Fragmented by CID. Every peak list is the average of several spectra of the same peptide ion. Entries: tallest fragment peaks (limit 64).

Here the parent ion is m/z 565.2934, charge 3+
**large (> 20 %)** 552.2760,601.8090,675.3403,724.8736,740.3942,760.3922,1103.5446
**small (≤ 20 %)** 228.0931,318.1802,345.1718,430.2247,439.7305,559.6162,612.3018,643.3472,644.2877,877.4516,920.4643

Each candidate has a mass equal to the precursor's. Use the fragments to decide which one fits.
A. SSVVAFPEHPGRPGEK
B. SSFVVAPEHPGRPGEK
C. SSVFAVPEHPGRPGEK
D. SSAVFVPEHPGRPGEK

Answer: D (SSAVFVPEHPGRPGEK).

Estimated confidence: 99%
Labelled peaks: 430.2247 (y4) | 643.3472 (y6 +GR) | 740.3942 (y7 +P) | 877.4516 (y8 +H) | 1103.5446 (y10 +PE) | 552.2760 (y10++) | 601.8090 (y11++ +V) | 675.3403 (y12++ +F) | 724.8736 (y13++ +V) | 760.3922 (y14++ +A) | 345.1718 (b4) | 228.0931 (b3-H2O) | 318.1802 (internal AVF)